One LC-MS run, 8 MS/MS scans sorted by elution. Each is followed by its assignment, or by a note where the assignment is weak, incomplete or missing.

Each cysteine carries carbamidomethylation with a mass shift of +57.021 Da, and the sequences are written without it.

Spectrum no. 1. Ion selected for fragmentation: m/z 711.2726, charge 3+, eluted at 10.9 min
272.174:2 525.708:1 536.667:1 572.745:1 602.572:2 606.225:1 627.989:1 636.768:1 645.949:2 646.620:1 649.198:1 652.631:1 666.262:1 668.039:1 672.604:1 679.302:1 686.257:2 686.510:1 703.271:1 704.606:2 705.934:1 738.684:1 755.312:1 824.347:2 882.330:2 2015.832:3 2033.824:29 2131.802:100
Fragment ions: 272.17 -> y(2) | 525.71 -> y(9)(2+) | 606.23 -> b(10)(2+) | 703.27 -> b(12)(2+) | 2131.80 -> precursor
Matches:
* IDAS(+79.97)KNEEDEGHSNSS(+79.97)PR: 40%
* IDAS(+79.97)KNEEDEGHSNS(+79.97)SPR: 10%
* IDAS(+79.97)KNEEDEGHS(+79.97)NSSPR: 5%
Positional isomers that this scan does not fully resolve.

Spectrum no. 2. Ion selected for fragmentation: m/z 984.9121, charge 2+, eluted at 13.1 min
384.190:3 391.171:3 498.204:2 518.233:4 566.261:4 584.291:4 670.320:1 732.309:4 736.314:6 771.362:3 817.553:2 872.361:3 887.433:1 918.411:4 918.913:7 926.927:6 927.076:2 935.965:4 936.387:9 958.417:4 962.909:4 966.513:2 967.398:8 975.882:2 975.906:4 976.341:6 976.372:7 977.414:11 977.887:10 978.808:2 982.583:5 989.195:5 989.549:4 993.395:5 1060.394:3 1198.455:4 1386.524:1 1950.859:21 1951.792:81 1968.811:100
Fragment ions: 498.20 -> y(4) | 732.31 -> y(6) | 1198.46 -> y(10) | 1386.52 -> y(12) | 872.36 -> y(16)(2+) | 384.19 -> b(4) | 670.32 -> b(7) | 771.36 -> b(8) | 736.31 -> b(14)(2+) | 566.26 -> b(6)-17 | 975.91 -> precursor-18(2+) | 1968.81 -> precursor
Matches:
* QPASAQSTPSTT(+79.97)PHSS(+79.97)PK: 40%
* QPASAQSTPS(+79.97)TTPHSS(+79.97)PK: 20%
* QPASAQSTPSTT(+79.97)PHS(+79.97)SPK: 15%
* QPASAQSTPST(+79.97)TPHSS(+79.97)PK: 10%
Positional isomers that this scan does not fully resolve.

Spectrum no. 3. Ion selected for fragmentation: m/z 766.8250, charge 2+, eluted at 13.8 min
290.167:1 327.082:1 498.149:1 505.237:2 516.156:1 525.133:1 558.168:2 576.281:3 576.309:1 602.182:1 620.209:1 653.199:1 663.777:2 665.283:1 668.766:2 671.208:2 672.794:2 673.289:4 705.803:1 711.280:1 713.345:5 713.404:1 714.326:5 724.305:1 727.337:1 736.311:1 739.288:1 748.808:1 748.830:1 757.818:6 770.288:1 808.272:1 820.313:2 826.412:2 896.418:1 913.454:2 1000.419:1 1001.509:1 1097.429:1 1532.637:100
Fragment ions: 505.24 -> y(4) | 576.28 -> y(5) | 713.35 -> y(6) | 826.41 -> y(7) | 913.45 -> y(8) | 672.79 -> y(11)(2+) | 620.21 -> b(5) | 820.31 -> b(7) | 896.42 -> y(8)-17 | 663.78 -> y(11)-18(2+) | 602.18 -> b(5)-18 | 1097.43 -> b(10)-18 | 757.82 -> precursor-18(2+) | 1532.64 -> precursor
Matches:
* STTY(+79.97)SSLHASENR: 90%
Calculated monoisotopic mass: 1531.6304 Da
Error: +3.3 ppm
Protein's organism: Homo sapiens

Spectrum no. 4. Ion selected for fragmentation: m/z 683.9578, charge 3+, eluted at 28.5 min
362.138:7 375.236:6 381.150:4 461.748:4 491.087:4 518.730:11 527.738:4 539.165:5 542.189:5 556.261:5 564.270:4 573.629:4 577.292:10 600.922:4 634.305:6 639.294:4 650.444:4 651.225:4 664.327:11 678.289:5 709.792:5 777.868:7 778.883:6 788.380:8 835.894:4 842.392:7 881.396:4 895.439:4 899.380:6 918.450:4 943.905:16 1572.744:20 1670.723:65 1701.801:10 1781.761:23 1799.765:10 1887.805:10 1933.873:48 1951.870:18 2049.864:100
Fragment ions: 375.24 -> y(3) | 577.29 -> y(5) | 664.33 -> y(6) | 1670.72 -> y(14) | 1799.77 -> y(15) | 943.91 -> y(16)(2+) | 518.73 -> y(10)-98(2+) | 1572.74 -> y(14)-98 | 1701.80 -> y(15)-98 | 1781.76 -> y(15)-18 | 362.14 -> b(3)-18 | 678.29 -> precursor-17(3+) | 2049.86 -> precursor
Matches:
* YSEPRPWSS(+79.97)TDSDSSLR: 40%
* YSEPRPWS(+79.97)STDSDSSLR: 25%
* YSEPRPWSST(+79.97)DSDSSLR: 20%
Positional isomers that this scan does not fully resolve.
Protein's organism: Homo sapiens

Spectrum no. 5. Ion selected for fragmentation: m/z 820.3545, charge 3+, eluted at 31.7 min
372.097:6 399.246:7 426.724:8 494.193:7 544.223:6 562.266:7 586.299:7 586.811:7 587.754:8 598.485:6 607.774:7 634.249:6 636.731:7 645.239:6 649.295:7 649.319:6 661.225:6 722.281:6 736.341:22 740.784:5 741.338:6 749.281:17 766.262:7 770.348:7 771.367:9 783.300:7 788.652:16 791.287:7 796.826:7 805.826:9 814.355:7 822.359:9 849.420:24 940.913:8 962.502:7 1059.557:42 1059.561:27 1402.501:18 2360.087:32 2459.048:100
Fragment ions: 562.27 -> y(4) | 649.30 -> y(5) | 736.34 -> y(6) | 849.42 -> y(7) | 962.50 -> y(8) | 1059.56 -> y(9) | 636.73 -> b(10)(2+) | 749.28 -> b(12)(2+) | 805.83 -> b(13)(2+) | 822.36 -> y(13)-17(2+) | 796.83 -> b(13)-18(2+) | 814.36 -> precursor-18(3+) | 2459.05 -> precursor
Matches:
* S(+79.97)SKLSDTTEY(+79.97)QPILSSYSHR: 20%
* SSKLS(+79.97)DTTEY(+79.97)QPILSSYSHR: 20%
* SS(+79.97)KLSDTTEY(+79.97)QPILSSYSHR: 15%
* S(+79.97)SKLS(+79.97)DTTEYQPILSSYSHR: 5%
Positional isomers that this scan does not fully resolve.

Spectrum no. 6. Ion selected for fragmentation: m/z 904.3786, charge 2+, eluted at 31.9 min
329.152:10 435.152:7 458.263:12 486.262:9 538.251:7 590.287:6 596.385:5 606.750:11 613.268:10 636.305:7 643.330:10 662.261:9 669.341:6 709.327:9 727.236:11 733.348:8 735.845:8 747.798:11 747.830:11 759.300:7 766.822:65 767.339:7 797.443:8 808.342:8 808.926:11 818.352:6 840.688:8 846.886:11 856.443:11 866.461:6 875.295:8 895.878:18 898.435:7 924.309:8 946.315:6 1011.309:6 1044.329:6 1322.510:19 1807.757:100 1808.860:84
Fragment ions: 590.29 -> y(5) | 1011.31 -> y(8) | 1322.51 -> y(11) | 766.82 -> y(13)(2+) | 486.26 -> b(5) | 797.44 -> b(8) | 808.34 -> y(14)-18(2+) | 866.46 -> b(9)-98 | 458.26 -> a(5) | 895.88 -> precursor-17(2+) | 1807.76 -> precursor
Matches:
* SSTPLPTIS(+79.97)SS(+79.97)AENTR: 40%
* SSTPLPTIS(+79.97)S(+79.97)SAENTR: 20%
* SSTPLPTISS(+79.97)S(+79.97)AENTR: 15%
Positional isomers that this scan does not fully resolve.

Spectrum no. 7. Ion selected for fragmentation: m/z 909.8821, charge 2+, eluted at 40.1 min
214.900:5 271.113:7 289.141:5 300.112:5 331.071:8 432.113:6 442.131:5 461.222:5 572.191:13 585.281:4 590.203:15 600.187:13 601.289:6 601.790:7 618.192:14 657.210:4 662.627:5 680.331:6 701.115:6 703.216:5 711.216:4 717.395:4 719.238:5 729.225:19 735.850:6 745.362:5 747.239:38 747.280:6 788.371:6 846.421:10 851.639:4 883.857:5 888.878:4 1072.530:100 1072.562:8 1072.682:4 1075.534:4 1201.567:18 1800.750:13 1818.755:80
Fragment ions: 717.40 -> y(6) | 846.42 -> y(7) | 1072.53 -> y(9) | 1201.57 -> y(10) | 601.29 -> y(10)(2+) | 788.37 -> y(13)(2+) | 331.07 -> b(2) | 432.11 -> b(3) | 618.19 -> b(4) | 747.24 -> b(5) | 735.85 -> y(12)-18(2+) | 600.19 -> b(4)-18 | 729.23 -> b(5)-18 | 590.20 -> a(4) | 1818.76 -> precursor | 601.79 -> y(10)(2+) iso1
Matches:
* Y(+79.97)STWEPEENILDSR: 99%
Calculated monoisotopic mass: 1817.7509 Da
Error: -0.7 ppm
Protein's organism: Homo sapiens

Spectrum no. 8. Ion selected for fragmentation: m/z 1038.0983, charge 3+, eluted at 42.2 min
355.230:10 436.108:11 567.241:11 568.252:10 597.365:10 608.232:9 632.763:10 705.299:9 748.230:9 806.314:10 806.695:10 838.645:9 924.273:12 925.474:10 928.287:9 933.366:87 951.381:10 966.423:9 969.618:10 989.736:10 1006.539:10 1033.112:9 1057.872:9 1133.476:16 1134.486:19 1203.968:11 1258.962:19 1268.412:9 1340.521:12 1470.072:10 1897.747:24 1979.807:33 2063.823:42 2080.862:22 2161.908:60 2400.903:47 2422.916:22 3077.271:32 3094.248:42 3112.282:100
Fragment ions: 933.37 -> y(6) | 1133.48 -> y(8) | 567.24 -> y(8)(2+) | 705.30 -> y(10)(2+) | 806.31 -> y(12)(2+) | 1897.75 -> y(15) | 2400.90 -> y(18) | 355.23 -> b(3) | 597.37 -> b(5) | 1979.81 -> b(16) | 2080.86 -> b(17) | 2422.92 -> b(19) | 2063.82 -> b(17)-17 | 2161.91 -> b(18)-18 | 3112.28 -> precursor | 1134.49 -> y(8) iso1
Matches:
* QLIIEDPY(+79.97)YGNDSDFETVY(+79.97)QQCVR: 55%
* QLIIEDPYY(+79.97)GNDSDFETVY(+79.97)QQCVR: 35%
Positional isomers that this scan does not fully resolve.
Protein's organism: Homo sapiens

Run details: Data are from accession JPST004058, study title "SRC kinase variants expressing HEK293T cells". The sample is from Homo sapiens. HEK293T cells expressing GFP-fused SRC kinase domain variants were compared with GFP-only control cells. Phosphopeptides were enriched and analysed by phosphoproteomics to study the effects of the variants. Sample details: strain: HEK293T; material: cell lysate; extract: TiO2 phosphopeptide enrichment. Protease for the digest: trypsin.